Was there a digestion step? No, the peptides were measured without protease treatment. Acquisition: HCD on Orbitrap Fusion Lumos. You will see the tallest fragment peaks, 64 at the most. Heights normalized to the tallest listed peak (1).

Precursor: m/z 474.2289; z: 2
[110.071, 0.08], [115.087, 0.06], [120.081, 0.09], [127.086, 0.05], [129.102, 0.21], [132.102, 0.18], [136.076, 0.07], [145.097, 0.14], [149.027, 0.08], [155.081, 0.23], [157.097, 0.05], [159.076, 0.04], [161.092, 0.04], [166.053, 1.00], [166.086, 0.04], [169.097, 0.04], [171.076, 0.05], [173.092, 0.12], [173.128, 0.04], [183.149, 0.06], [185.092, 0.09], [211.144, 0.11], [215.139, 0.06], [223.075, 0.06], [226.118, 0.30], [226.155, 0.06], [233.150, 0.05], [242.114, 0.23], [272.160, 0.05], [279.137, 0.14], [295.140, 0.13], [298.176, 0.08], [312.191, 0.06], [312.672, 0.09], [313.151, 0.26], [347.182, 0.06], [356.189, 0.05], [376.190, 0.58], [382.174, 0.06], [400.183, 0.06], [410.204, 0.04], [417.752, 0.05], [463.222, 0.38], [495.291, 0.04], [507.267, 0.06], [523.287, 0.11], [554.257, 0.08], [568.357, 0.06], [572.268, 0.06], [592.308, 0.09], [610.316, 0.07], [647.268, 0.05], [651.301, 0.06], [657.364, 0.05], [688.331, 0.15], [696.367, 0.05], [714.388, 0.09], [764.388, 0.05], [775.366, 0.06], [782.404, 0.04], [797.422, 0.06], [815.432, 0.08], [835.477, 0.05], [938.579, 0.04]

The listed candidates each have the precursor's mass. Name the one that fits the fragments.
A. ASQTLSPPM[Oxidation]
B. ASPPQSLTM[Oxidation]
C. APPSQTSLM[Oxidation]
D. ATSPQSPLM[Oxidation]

D, ATSPQSPLM[Oxidation].

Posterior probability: 0.99
Peak labels:
145.097 a(2)
155.081 b(2)-18
157.097 internal-SP-28
166.053 y(1)
173.092 b(2)
183.149 internal-PL-28
185.092 internal-SP
211.144 internal-PL
215.139 y(2)-64
226.118 internal-PQ
242.114 b(3)-18
279.137 y(2)
295.140 internal-SPQ-18
298.176 internal-SPL
312.191 y(3)-64
313.151 internal-SPQ
376.190 y(3)
400.183 internal-SPQS
410.204 internal-PQSP
463.222 y(4)
523.287 internal-PQSPL
554.257 b(6)-18
572.268 b(6)
688.331 y(6)
764.388 b(8)-18
775.366 y(7)
782.404 b(8)